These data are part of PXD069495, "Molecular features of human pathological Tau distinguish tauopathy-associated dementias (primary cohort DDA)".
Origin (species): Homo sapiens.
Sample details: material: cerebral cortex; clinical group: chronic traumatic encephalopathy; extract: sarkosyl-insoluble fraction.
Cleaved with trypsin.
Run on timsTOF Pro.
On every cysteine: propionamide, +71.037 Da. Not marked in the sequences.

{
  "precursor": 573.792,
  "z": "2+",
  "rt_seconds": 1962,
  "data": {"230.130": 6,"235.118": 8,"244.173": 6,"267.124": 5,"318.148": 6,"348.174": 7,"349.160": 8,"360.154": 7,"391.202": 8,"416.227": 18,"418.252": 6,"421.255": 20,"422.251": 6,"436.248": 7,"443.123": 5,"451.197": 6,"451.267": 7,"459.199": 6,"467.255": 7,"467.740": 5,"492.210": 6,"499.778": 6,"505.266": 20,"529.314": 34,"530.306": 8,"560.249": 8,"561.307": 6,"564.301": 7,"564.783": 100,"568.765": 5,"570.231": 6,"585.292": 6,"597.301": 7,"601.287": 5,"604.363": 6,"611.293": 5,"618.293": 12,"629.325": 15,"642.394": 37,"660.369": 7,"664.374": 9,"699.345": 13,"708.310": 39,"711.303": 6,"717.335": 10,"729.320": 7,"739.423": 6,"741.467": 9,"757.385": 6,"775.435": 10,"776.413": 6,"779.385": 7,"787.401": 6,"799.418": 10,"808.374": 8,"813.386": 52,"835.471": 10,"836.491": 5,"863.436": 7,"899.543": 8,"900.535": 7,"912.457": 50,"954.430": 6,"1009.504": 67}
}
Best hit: HPVNYDVFR (99%)
Modified residues: none | Bond coverage: 6 of 8 | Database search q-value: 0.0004 | From protein: Rho GTPase-activating protein 5 (ARHGAP5, Q13017) | Residues: 1378-1386 | Taxon: Homo sapiens | Residues whose order the peaks leave open: V7-R9
Assigned peaks: 564.78 -> parent-H2O++, 1009.50 -> y8, 813.39 -> y6, 912.46 -> y7, 708.31 -> b6-H2O, 421.26 -> y3, 699.35 -> y5, 235.12 -> b2, 492.21 -> int(VNYD), 611.29 -> b5